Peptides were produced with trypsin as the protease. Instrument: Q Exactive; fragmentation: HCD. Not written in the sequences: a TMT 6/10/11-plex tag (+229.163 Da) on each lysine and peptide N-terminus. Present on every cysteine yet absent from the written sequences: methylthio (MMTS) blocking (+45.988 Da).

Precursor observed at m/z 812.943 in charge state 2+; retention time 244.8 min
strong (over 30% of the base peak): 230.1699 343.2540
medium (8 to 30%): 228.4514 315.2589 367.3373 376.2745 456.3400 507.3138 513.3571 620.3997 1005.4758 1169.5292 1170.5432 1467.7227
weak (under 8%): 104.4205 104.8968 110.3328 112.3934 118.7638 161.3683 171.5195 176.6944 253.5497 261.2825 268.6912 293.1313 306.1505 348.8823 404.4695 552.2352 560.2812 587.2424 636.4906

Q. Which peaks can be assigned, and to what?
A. 376.2745 is y1 +K, 507.3138 is y2 +M, 620.3997 is y3 +I, 1169.5292 is y8, 343.2540 is b1 +L, 456.3400 is b2 +L, 513.3571 is b3 +G, 1005.4758 is b7, 315.2589 is a1, 230.1699 is whole tag

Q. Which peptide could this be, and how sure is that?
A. LLGPCMDIMK
Certainty: 99%

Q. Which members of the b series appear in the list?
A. b1, b2, b3 and b7.

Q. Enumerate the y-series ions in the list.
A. y1, y2, y3 and y8.

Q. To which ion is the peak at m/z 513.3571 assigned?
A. Ion b3 is the peak at m/z 513.3571: the first 3 residues (LLG), charge 1+.